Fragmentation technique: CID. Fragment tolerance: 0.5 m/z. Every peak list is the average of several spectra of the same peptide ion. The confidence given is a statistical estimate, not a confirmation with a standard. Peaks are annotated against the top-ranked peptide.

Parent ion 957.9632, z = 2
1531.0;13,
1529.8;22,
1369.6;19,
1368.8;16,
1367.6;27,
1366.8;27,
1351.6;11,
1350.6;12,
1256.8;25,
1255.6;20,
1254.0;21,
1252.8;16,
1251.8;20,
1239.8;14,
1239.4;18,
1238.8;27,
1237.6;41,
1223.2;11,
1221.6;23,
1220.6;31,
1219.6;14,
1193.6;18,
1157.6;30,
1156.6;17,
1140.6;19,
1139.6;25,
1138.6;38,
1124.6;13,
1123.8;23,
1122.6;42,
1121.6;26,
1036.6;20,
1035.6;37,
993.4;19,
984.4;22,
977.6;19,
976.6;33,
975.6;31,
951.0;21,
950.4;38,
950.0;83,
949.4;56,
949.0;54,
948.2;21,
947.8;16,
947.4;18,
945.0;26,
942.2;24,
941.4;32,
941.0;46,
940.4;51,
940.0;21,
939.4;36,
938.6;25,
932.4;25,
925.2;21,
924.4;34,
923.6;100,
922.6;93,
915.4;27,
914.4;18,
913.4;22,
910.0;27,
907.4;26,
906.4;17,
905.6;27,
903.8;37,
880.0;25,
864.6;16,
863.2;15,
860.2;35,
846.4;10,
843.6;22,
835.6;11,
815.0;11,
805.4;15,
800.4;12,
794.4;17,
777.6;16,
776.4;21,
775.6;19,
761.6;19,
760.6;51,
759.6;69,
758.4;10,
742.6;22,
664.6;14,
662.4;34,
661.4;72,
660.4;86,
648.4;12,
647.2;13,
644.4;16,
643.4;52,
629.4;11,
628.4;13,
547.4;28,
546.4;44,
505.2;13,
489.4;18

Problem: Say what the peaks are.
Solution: 489.4 is y4 | 546.4 is y5 | 660.4 is y6 | 759.6 is y7 | 776.4 is b7-NH3 | 922.6 is y8 | 949.4 is precursor-H2O++ | 1035.6 is y9 | 1036.6 is y9 iso1 | 1122.6 is y10 | 1138.6 is b10-H2O | 1156.6 is b10 | 1237.6 is b11-H2O | 1251.8 is y11 | 1252.8 is y11 iso1 | 1255.6 is b11 | 1366.8 is y12 | 1369.6 is b12 | 1529.8 is y13 | 1531.0 is y13 iso1

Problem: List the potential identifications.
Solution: GTLNYDESLYVNGNSLR, probability 0.99

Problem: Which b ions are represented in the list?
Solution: b10, b11 and b12.

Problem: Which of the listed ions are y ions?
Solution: y4, y5, y6, y7, y8, y9, y10, y11, y12 and y13.

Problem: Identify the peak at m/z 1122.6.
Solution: m/z 1122.6 corresponds to y10, i.e. the last 10 residues (SLYVNGNSLR), charge 1+.